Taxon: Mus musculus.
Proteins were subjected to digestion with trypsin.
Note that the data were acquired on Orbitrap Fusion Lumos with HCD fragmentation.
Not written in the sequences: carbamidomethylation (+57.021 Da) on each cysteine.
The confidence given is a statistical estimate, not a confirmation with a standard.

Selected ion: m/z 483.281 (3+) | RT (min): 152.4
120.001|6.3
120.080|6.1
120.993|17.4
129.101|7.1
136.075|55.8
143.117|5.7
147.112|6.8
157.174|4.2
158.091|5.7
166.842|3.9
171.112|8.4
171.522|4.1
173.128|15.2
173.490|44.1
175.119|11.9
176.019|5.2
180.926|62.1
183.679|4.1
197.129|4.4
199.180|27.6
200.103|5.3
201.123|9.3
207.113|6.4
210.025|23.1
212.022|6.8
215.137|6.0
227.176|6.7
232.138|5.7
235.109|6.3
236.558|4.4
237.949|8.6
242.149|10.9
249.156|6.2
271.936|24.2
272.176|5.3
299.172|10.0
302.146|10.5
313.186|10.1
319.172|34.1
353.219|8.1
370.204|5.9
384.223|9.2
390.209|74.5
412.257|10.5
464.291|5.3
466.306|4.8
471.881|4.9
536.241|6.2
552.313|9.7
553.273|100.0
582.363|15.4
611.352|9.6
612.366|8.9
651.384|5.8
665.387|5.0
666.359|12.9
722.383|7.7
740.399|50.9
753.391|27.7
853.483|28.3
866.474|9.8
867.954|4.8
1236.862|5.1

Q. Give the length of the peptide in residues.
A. Residue count: 14.

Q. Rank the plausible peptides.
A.
- VAIQAVLSLYASGR (prob. 99%)

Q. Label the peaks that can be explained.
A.
136.075 → imm. Y
143.117 → a2
158.091 → y1-NH3
171.112 → b2
173.128 → int. LS-CO
175.119 → y1
200.103 → int. QA
201.123 → int. LS
207.113 → int. YA-CO
232.138 → y2
235.109 → int. YA
242.149 → int. IQ
299.172 → int. QAV
302.146 → y3-NH3
313.186 → int. AIQ
319.172 → y3
384.223 → int. AIQA
390.209 → y4
412.257 → b4
536.241 → y5-NH3
553.273 → y5
582.363 → b6
666.359 → y6
753.391 → y7
866.474 → y8

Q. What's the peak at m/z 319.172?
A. Ion y3 is the peak at m/z 319.172: the last 3 residues (SGR), charge 1+.

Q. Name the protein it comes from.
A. Actin, cytoplasmic 2 (Actg1, P63260), residues 134 to 147 (other genes whose proteins hold it: 7).

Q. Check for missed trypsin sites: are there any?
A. Missed sites: 0.